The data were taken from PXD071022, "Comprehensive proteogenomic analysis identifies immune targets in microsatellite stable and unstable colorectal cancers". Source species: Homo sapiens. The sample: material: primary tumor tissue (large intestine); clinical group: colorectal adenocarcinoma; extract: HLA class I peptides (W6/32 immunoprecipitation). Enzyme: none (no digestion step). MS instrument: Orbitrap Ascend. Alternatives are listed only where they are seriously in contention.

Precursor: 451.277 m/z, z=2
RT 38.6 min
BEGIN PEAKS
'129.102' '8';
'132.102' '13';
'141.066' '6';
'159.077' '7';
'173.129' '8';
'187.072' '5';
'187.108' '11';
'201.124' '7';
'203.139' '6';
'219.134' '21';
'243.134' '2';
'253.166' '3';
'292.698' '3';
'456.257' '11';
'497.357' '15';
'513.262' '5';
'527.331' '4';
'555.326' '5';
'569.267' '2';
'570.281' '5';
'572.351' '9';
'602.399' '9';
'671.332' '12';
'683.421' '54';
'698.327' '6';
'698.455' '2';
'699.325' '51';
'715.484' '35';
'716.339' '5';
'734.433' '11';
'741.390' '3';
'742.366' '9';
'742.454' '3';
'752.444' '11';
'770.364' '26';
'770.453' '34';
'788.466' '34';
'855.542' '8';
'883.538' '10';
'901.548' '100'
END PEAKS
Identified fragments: y(1) +L 132.102; y(2) +S 219.134; y(5) +RVK 602.399; y(6) +I 715.484; b(2) +GE 187.072; b(4) +IR 456.257; b(5) +V 555.326; b(6) +K 683.421; b(7) +S 770.453; y(2)-H2O 201.124; y(5)-H2O^2 292.698; y(6)-NH3 698.455; b(7)-H2O 752.444; a(2) 159.077; a(5) 527.331; a(7) 742.454; precursor 901.548; IRVK internal 497.357
Interpretation: GEIRVKSL (confidence 99%)
Molecular formula: C39H72N12O12; Theoretical neutral mass: 900.5393 Da; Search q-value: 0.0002; Protein match: Arrestin domain-containing protein 3 (ARRDC3, Q96B67); Measured neutral mass: 900.539 Da